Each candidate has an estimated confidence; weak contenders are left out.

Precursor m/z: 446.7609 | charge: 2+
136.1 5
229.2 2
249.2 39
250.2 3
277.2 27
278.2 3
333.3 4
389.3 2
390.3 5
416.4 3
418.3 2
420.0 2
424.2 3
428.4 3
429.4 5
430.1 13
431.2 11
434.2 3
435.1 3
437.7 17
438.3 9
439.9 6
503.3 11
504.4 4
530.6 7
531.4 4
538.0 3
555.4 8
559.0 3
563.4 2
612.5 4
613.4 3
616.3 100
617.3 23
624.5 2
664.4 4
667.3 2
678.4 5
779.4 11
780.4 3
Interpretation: LYINLEK
Assignment confidence: very strong
Formula: C42H69N9O12 | Theoretical neutral mass: 891.5066 Da | Error: +0.8 ppm | Bonds covered: 4 of 6
Explained peaks:
136.1 5 imm(Y)
229.2 2 unknown
249.2 39 a2+
250.2 3 unknown
277.2 27 b2+
278.2 3 unknown
333.3 4 unknown
389.3 2 y3+
390.3 5 unknown
416.4 3 unknown
418.3 2 unknown
420.0 2 unknown
424.2 3 unknown
428.4 3 unknown
429.4 5 unknown
430.1 13 unknown
431.2 11 unknown
434.2 3 unknown
435.1 3 unknown
437.7 17 precursor-H2O++
438.3 9 unknown
439.9 6 unknown
503.3 11 y4+
504.4 4 unknown
530.6 7 unknown
531.4 4 unknown
538.0 3 unknown
555.4 8 unknown
559.0 3 unknown
563.4 2 unknown
612.5 4 unknown
613.4 3 unknown
616.3 100 y5+
617.3 23 unknown
624.5 2 unknown
664.4 4 unknown
667.3 2 unknown
678.4 5 unknown
779.4 11 y6+
780.4 3 y6+ 13C

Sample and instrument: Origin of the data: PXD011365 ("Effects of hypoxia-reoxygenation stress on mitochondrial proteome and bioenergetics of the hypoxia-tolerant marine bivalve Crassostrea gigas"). Taxonomy: Magallana gigas. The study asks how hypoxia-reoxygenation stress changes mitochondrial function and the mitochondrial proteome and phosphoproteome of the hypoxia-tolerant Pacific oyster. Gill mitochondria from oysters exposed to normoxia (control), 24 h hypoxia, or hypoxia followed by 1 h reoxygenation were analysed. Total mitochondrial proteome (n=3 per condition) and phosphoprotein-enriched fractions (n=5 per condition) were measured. The sample: material: gill mitochondria; extract: phosphoprotein-enriched mitochondrial proteins. Protein digestion was performed with trypsin. Fragment masses are of low resolution, good to about 0.5 m/z.